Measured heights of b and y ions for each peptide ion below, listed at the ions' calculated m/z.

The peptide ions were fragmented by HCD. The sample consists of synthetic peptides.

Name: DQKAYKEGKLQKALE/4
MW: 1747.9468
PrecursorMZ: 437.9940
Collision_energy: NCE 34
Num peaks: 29
148.060 999 y1
244.093 247 b2
261.145 216 y2
351.213 53 y6^2
367.695 18 b6^2
372.188 61 b3
381.896 42 y10^3
415.261 29 y7^2
432.217 27 b7^2
436.250 83 y11^3
443.225 226 b4
443.771 176 y8^2
459.929 116 y12^3
460.277 238 y4
496.944 279 b13^3
502.628 244 y13^3
508.293 220 y9^2
534.638 45 b14^3
572.340 201 y10^2
588.335 159 y5
606.288 104 b5
645.346 56 b11^2
653.872 104 y11^2
689.390 114 y12^2
701.419 117 y6
709.394 32 b12^2
744.912 28 b13^2
886.536 48 y8
1015.578 27 y9

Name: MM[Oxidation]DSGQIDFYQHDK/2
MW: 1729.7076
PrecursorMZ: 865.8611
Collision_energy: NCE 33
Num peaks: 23
147.113 113 y1
262.140 367 y2
279.083 573 b2
394.110 397 b3
399.199 999 y3
481.142 202 b4
527.257 331 y4
533.254 32 y8^2
538.164 60 b5
666.222 147 b6
669.310 108 y11^2
690.321 463 y5
726.823 41 y12^2
735.295 32 b12^2
779.306 53 b7
800.341 30 y13^2
837.389 594 y6
952.416 813 y7
1065.500 488 y8
1193.559 78 y9
1250.580 355 y10
1337.612 291 y11
1452.639 425 y12

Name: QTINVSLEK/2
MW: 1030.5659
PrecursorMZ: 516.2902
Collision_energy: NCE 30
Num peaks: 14
147.113 366 y1
230.114 144 b2
276.155 268 y2
343.198 8 b3
345.195 9 y6^2
389.239 189 y3
401.737 46 y7^2
457.241 11 b4
476.271 999 y4
575.340 470 y5
689.383 961 y6
802.467 621 y7
885.468 62 b8
903.515 185 y8